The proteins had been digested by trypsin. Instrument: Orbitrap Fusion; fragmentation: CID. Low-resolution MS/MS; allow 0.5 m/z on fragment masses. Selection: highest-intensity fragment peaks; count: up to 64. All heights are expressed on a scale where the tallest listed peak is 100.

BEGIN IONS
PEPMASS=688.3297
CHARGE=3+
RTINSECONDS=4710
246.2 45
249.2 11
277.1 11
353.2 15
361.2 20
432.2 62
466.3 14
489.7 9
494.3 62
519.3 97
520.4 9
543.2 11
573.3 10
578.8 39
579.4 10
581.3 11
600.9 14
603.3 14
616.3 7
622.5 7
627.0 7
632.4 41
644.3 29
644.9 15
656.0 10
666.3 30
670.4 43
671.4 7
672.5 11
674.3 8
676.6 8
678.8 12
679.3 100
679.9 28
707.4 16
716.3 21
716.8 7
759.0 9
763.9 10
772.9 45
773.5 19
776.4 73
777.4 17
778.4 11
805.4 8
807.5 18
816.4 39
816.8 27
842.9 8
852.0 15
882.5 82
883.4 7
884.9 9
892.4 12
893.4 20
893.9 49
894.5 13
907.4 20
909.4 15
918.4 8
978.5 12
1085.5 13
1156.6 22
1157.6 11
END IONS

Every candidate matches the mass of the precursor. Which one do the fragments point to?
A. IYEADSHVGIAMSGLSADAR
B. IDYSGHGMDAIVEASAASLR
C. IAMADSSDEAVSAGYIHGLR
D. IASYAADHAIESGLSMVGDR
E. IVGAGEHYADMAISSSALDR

Best fit: A
Counting the matched b and y ions gives 22 for A, 3 for B, 1 for C, 1 for D and 0 for E.

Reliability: firm
Matched peaks:
y2: 246.2
a2: 249.2
b2: 277.1
y3: 361.2
y4: 432.2
y10^2: 489.7
y5: 519.3
y5 iso1: 520.4
b10^2: 543.2
b11^2: 578.8
y6: 632.4
b12^2: 644.3
b6: 679.3
b14-H2O^2: 707.4
b14^2: 716.3
b15-H2O^2: 763.9
b15^2: 772.9
y8: 776.4
y8 iso1: 777.4
b16-H2O^2: 807.5
b7: 816.4
b17-H2O^2: 842.9
b17^2: 852.0
y18^2: 893.9
y9: 907.4
b18^2: 909.4
y10: 978.5
b10: 1085.5
b11: 1156.6
b11 iso1: 1157.6